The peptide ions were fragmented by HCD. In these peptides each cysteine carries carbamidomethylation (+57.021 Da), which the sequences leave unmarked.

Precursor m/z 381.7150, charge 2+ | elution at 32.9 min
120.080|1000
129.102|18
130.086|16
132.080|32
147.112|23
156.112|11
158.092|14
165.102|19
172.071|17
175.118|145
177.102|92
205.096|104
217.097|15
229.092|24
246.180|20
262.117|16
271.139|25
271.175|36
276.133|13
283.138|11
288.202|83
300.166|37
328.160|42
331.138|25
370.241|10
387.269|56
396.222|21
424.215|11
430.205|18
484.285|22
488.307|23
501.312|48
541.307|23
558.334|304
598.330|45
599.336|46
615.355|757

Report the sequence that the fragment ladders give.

The precursor is at m/z 381.7150, its charge is 2+, and its neutral mass is 761.415 Da.

Series: y; read from: C-terminus; start: water plus a proton (19.018):
y1 175.118: +156.100 = R
y2 288.202: +113.084 = L/I
y3 387.269: +99.067 = V
y4 501.312: +114.043 = N
y5 558.334: +57.022 = G
y6 615.355: +57.021 = G
MH+ exceeds the last y ion by 147.07, corresponding to F

The b series is read from the N-terminus and starts from a proton (1.007):
b2 205.096: +204.089 = a gap that fits F + G (order open)
b3 262.117: +57.021 = G

The matched peptide reads FGGNVIR and has a calculated mass of 761.418 Da. These steps cannot tell L from I.

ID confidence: 99%
Peak labels:
- imm(F), 120.08
- y1-17, 158.09
- internal GN, 172.07
- y1, 175.12
- a2, 177.10
- b2, 205.10
- internal GGN, 229.09
- b3, 262.12
- internal GNV, 271.14
- y2-17, 271.18
- y2, 288.20
- internal GGNV, 328.16
- y3-17, 370.24
- y3, 387.27
- y4-17, 484.29
- y4, 501.31
- y5-17, 541.31
- y5, 558.33
- y6-17, 598.33
- y6, 615.36